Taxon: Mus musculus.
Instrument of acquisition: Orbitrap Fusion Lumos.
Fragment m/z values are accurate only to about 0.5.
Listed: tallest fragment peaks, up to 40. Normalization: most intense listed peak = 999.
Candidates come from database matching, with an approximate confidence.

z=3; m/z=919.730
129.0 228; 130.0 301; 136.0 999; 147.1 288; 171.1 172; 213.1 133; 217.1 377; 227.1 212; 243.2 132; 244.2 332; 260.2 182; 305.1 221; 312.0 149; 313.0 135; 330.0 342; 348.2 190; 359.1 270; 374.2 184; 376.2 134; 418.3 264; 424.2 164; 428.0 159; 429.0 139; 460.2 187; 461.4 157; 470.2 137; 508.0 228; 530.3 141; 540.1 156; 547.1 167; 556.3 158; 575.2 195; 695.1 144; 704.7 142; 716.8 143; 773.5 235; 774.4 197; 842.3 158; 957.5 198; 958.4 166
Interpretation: no peptide assigned
Observed mass: 2756.168 Da